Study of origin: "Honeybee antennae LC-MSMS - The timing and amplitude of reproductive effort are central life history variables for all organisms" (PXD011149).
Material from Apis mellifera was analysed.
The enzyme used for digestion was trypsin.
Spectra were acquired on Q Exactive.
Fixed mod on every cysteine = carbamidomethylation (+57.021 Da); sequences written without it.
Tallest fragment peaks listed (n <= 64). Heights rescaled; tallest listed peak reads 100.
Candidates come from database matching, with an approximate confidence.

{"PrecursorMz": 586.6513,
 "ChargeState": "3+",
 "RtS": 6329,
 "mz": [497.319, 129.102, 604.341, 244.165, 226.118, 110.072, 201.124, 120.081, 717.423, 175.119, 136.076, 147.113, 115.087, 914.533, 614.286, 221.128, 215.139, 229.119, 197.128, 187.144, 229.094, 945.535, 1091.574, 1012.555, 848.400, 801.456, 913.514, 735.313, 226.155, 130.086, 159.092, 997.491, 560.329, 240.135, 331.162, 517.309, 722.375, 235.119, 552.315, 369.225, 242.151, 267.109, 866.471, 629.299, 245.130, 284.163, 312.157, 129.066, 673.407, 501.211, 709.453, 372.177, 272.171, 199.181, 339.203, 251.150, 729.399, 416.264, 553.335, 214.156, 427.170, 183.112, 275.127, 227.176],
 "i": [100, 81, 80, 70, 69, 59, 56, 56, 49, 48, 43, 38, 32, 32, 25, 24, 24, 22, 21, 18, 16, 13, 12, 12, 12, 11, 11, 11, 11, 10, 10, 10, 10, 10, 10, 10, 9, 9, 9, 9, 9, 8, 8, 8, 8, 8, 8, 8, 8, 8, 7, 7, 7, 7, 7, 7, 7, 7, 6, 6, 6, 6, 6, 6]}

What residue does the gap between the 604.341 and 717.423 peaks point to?
The difference is 113.082, which corresponds to leucine or isoleucine (L/I), residue mass 113.084.

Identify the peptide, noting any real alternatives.
NNASEIALDILSTIQR (firm, 99%)

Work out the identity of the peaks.
175.119 [y(1) +R]; 416.264 [y(3) +IQ]; 517.309 [y(4) +T]; 604.341 [y(5) +S]; 717.423 [y(6) +L]; 945.535 [y(8) +DI]; 229.094 [b(2) +NN]

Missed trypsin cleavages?
No.

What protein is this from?
Pentatricopeptide repeat-containing protein 2, mitochondrial (LOC552071, A0A7M7GLW3), residues 239 to 254.

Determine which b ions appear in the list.
b2.

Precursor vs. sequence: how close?
Theory gives m/z 586.6513; the error is then +0.1 ppm.